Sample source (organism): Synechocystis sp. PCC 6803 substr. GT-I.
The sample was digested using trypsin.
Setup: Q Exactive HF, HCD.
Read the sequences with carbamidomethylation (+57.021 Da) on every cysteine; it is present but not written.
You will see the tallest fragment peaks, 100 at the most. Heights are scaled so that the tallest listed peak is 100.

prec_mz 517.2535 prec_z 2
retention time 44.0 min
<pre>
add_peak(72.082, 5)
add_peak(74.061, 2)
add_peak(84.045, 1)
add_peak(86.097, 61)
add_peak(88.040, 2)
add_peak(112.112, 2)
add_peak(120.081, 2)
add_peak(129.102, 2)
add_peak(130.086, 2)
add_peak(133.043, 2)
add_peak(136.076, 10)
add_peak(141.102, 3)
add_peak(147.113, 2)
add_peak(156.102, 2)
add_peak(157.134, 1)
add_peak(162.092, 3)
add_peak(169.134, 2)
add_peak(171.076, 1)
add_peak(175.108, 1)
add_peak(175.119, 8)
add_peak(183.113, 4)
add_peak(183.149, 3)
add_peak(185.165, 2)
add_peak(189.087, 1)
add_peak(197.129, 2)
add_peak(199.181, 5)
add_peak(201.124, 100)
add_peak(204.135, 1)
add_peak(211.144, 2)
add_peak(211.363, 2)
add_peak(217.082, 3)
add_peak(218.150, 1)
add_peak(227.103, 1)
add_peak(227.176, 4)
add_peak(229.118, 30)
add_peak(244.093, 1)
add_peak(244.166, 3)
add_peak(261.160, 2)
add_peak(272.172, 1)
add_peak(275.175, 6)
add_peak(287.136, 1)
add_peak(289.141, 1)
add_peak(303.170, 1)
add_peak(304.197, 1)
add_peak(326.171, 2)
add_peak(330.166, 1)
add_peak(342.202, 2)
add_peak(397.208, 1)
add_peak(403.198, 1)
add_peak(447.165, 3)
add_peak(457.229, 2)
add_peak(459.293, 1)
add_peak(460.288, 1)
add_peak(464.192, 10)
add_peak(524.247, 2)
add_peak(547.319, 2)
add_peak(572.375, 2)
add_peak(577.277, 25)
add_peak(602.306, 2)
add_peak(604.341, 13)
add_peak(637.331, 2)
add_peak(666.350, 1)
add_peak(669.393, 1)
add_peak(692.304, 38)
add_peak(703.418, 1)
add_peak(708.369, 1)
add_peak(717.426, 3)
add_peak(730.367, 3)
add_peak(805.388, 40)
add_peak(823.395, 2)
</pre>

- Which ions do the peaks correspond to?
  [(175.119, "y1 +R"), (464.192, "y3 +CE"), (577.277, "y4 +I"), (289.141, "y4++"), (692.304, "y5 +D"), (805.388, "y6 +L"), (403.198, "y6++"), (229.118, "b2 +DI"), (342.202, "b3 +L"), (457.229, "b4 +D"), (287.136, "y2-NH3"), (447.165, "y3-NH3"), (88.040, "a1"), (201.124, "a2"), (199.181, "IL-CO internal"), (227.176, "IL internal"), (84.045, "E-H2O immonium"), (86.097, "L/I immonium"), (133.043, "C(cam) immonium")]

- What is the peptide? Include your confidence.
  DILDICER
Conf.: 99%

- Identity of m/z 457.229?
  At m/z 457.229: b4, corresponding to the first 4 residues (DILD), charge 1+.